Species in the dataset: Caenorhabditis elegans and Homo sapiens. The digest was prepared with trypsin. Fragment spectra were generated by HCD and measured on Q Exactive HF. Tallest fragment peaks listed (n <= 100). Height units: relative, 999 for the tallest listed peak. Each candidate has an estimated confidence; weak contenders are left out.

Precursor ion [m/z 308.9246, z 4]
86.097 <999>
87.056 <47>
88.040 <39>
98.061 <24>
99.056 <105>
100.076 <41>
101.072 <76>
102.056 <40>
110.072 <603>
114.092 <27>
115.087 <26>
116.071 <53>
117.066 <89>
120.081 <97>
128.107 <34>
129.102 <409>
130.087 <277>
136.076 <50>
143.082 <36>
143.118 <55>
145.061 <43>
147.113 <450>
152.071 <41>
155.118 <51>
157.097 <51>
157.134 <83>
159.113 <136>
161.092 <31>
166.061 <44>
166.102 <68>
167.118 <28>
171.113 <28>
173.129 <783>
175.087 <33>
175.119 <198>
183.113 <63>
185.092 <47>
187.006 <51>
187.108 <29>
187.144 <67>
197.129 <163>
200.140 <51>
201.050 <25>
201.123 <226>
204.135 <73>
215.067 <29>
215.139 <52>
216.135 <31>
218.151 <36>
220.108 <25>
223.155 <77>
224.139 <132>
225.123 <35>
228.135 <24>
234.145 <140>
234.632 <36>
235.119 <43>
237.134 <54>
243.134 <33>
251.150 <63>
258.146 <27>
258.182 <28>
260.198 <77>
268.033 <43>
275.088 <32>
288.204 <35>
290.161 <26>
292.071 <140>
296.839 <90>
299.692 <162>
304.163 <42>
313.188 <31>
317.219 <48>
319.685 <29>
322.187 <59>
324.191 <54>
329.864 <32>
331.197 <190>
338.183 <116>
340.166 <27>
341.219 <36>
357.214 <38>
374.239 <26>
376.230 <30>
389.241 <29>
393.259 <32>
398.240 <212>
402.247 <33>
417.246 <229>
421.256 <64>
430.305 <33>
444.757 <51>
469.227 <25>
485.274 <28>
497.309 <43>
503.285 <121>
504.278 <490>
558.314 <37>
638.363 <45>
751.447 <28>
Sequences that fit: {"GSTVHIGIHPSK": "firm"}
Chemical formula: C54H89N17O16
Monoisotopic mass: 1231.6673 Da
Mass error: +1.6 ppm
Share of listed intensity explained: 40%
Cleavages seen: 9 of 11
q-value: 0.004
Protein match: Large ribosomal subunit protein uL24 (rpl-26, Q19869)
Position in protein: 91-102
Cleavage: one end was not made by the enzyme
Peak labels: y_1 (147.113), y_2 (234.145), y_3 (331.197), y_3^2 (166.102), y_4^2 (234.632), y_6 (638.363), y_6^2 (319.685), y_7 (751.447), y_7^2 (376.230), y_8^2 (444.757), y_8^3 (296.839), y_9^3 (329.864), b_2 (145.061), y_1-H2O (129.102), y_1-NH3 (130.087), y_2-H2O (216.135), y_3-H2O (313.188), y_3-H2O^2 (157.097), a_2 (117.066), TVH internal (338.183), HIGI internal (421.256), immonium L/I (86.097), immonium H (110.072)